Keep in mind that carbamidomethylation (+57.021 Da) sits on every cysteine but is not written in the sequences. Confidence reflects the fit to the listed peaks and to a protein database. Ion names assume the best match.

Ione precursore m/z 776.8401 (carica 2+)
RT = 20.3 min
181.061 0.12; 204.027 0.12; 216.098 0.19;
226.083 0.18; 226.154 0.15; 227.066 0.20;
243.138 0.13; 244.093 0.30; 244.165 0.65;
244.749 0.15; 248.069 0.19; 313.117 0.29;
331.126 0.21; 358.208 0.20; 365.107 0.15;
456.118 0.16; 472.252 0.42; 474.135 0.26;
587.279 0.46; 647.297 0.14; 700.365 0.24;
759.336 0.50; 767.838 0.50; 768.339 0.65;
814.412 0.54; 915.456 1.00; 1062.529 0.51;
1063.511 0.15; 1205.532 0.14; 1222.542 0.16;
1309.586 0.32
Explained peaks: 244.17 (y2 +PK) | 358.21 (y3 +N) | 472.25 (y4 +N) | 587.28 (y5 +D) | 700.37 (y6 +I) | 814.41 (y7 +N) | 915.46 (y8 +T) | 1062.53 (y9 +F) | 1222.54 (y10 +C) | 1309.59 (y11 +S) | 244.09 (b2 +QD) | 331.13 (b3 +S) | 226.15 (y2-H2O) | 1205.53 (y10-NH3) | 226.08 (b2-H2O) | 227.07 (b2-NH3) | 313.12 (b3-H2O) | 474.14 (b4-NH3) | 216.10 (a2) | 767.84 (parent-H2O 2+) | 248.07 (internal SC) | 768.34 (parent-H2O 2+ isotope)
Sequences that fit: {"QDSCFTNIDNNPK": "99%"}
Mods: only the fixed ones
Formula: C63H97N19O25S
Calculated mass: 1551.6624 Da
Precursor error: +2.1 ppm
Intensity explained: 83%
Backbone bonds with an ion: 10 of 12
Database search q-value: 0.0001
Measured neutral mass: 1551.666 Da
Stretches of unproven order: Q1-D2, P12-K13

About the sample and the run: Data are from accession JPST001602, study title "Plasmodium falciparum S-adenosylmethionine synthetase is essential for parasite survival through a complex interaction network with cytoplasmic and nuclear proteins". The sample: organism: Plasmodium falciparum; strain: NF54; extract: streptavidin pull-down of biotinylated proteins; method: nanoLC-MS/MS Orbitrap Exploris 480 DDA positive mode. The proteins underwent trypsin digestion. Frag. method: HCD.